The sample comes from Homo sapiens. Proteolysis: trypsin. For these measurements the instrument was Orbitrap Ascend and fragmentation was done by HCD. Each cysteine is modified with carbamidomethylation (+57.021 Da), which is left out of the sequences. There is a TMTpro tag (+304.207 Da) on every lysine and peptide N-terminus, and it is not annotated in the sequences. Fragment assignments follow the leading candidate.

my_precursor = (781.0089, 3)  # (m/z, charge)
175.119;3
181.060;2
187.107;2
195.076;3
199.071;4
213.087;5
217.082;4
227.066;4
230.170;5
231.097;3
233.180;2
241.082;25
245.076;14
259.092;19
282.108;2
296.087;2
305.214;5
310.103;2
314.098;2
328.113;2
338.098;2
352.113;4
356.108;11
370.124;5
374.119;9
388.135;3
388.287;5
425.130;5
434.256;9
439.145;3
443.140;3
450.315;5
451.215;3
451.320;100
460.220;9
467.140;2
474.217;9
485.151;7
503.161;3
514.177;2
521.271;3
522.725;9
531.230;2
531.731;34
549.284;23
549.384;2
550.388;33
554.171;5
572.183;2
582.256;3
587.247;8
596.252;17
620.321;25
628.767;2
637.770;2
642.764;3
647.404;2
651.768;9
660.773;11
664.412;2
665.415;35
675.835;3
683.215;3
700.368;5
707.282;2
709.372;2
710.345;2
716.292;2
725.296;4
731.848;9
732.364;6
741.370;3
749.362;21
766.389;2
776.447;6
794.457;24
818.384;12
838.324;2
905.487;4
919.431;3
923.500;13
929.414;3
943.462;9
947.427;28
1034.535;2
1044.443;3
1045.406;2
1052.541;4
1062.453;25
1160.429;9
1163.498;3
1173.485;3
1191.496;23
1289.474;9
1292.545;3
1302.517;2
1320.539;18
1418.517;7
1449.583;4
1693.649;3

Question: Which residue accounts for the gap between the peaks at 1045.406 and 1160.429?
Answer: Subtraction gives 115.023, which matches the residue mass of aspartate (D) (115.027).

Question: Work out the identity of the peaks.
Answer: 451.320 [y1]; 665.415 [y3]; 550.388 [y2]; 947.427 [b6-H3PO4]; 1062.453 [b7-H3PO4]; 620.321 [b3]; 241.082 [internal EE-H2O]; 794.457 [y4]; 1191.496 [b8-H3PO4]; 549.284 [b2]; 749.362 [b4]; 259.092 [internal EE]; 1320.539 [b9-H3PO4]; 245.076 [internal ED]; 923.500 [y5]; 818.384 [b5-H3PO4]; 356.108 [internal EDE-H2O]; 1160.429 [b7]; 1289.474 [b8]; 434.256 [b1]; 374.119 [internal EDE]; 1418.517 [b9]; 776.447 [y4-H2O]; 305.214 [tag ion]; 370.124 [internal EEE-H2O]; 905.487 [y5-H2O]; 1052.541 [y6]; 1449.583 [b10-H3PO4]; 217.082 [internal ED-CO]; 227.066 [internal ED-H2O]; 388.135 [internal EEE]; 503.161 [internal EDEE]; 1693.649 [b12-H3PO4]; 231.097 [internal EE-CO]; 1034.535 [y6-H2O]; 1045.406 [b6]; 647.404 [y3-H2O]

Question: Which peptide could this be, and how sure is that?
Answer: EDAES[+79.9663]EDEEEEDVK - 99%